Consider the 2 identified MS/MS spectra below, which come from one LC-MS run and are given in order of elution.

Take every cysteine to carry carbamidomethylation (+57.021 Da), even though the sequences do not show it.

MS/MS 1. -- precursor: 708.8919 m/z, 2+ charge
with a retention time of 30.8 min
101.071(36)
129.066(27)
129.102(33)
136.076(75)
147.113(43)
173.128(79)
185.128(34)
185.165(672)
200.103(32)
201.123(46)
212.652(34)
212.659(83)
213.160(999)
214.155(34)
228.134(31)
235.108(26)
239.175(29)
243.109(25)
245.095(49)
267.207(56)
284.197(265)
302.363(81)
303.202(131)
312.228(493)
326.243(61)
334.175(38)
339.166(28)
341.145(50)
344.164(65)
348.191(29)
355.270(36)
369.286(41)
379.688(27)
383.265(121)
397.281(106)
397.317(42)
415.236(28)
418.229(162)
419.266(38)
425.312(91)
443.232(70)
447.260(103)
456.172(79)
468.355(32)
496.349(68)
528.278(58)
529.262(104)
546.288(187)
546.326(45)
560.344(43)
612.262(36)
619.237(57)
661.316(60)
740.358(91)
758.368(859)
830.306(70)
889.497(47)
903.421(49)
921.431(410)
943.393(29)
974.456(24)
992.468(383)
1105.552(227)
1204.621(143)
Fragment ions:
ion	m/z
b2	213.160
y7	758.368
a2	185.165
b3	312.228
y8	921.431
y9	992.468
internal VLA	284.197
y10	1105.552
y5	546.288
y4	418.229
y11	1204.621
y3	303.202
internal IVLA	397.281
y5-NH3	529.262
internal VLAY	447.260
y7-H2O	740.358
b4	425.312
internal PDQN[Deamidated]	456.172
imm. Y	136.076
b5	496.349
internal IVL	326.243
y6	661.316
internal PDQ	341.145
y8-H2O	903.421
y1	147.113
a4	397.317
internal PDQN[Deamidated]GV	612.262
imm. Q	101.071
internal LA	185.128
y1-H2O	129.102
a5	468.355
internal LAY	348.191
y7 2+	379.688
internal AY	235.108
y9-H2O	974.456
Possible identities:
- VIVLAYPDQN[Deamidated]GVK | 99%
Calculated monoisotopic mass: 1415.7660 Da
Source protein: Enhanced entry protein EnhA (C3928_04245, A0A0C9NYS4)
Position in protein: 182-194

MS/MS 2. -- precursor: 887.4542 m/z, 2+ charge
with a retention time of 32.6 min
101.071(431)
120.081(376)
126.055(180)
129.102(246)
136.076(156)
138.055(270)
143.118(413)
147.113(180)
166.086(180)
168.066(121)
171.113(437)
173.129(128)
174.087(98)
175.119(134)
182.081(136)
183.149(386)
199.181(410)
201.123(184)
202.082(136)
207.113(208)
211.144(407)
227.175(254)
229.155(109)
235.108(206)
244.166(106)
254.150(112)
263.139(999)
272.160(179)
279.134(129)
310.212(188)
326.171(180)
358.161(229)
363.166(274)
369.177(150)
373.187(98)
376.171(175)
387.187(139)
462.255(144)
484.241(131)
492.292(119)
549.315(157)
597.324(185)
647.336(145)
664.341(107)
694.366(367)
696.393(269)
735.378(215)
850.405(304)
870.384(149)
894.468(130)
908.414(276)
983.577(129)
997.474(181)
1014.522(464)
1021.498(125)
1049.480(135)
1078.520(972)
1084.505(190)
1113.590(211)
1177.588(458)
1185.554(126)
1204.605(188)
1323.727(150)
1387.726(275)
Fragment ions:
ion	m/z
y10	1078.520
y10-CH4SO	1014.522
y11	1177.588
b2	171.113
imm. Q	101.071
a2	143.118
y13 2+	694.366
y8	908.414
y13	1387.726
b7	696.393
y1-H2O	129.102
y11-CH4SO	1113.590
internal PIV	310.212
b6	597.324
y1	147.113
internal DPI	326.171
b3	272.160
b4-H2O	369.177
y13-CH4SO	1323.727
y6	647.336
y4	462.255
b4	387.187
b5	484.241
y9	1021.498
b3-H2O	254.150
a3	244.166
Possible identities:
- GLTDPIVGLNM[Oxidation]GQTAE[Methyl]K | 85%
- another sequence or form | 15%
Calculated monoisotopic mass: 1772.8979 Da

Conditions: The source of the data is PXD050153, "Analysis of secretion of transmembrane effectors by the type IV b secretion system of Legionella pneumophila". Derived from Legionella pneumophila. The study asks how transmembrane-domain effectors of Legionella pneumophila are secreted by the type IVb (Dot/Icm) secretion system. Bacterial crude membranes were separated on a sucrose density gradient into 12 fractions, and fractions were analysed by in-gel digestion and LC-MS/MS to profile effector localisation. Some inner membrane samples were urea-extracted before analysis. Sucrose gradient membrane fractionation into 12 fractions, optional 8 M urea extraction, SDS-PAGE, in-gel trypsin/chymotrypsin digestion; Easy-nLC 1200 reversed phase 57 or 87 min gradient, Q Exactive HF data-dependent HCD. Proteins were proteolysed with trypsin. Fragmentation was done with HCD.